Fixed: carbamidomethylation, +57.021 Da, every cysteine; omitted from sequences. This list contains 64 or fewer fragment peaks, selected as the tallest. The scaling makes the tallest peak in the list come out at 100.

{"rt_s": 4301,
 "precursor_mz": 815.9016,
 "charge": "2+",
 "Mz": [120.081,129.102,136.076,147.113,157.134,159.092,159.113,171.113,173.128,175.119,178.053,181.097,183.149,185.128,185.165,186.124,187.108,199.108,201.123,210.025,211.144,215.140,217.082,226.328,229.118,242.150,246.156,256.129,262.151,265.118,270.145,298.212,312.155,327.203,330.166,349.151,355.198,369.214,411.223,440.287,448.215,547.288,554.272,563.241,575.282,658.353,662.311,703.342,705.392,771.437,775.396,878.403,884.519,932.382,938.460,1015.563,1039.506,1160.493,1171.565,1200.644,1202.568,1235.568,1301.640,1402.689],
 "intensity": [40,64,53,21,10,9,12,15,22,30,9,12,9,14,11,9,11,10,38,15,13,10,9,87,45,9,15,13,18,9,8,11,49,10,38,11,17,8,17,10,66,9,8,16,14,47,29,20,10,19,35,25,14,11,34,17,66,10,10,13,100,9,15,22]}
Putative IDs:
#1 VETVYTYLVDGESR	0.99
Precursor mass error: +0.0 ppm
Bond coverage: 11 of 13
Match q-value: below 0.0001
Organism: Rattus norvegicus
Stretches of unproven order: V1-E2, G11-E12
Peak labels: 175.119 [y1], 262.151 [y2], 448.215 [y4], 563.241 [y5], 662.311 [y6], 775.396 [y7], 938.460 [y8], 1039.506 [y9], 1202.568 [y10], 1301.640 [y11], 1402.689 [y12], 229.118 [b2], 330.166 [b3], 312.155 [b3-18], 411.223 [b4-18], 201.123 [a2], 217.082 [internal-ES], 265.118 [internal-YT], 136.076 [imm(Y)]

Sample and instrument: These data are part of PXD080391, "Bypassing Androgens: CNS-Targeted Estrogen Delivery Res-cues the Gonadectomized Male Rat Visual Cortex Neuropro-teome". The sample material stems from Rattus norvegicus. Protein digestion was performed with trypsin. MS/MS acquired on Orbitrap Exploris 480.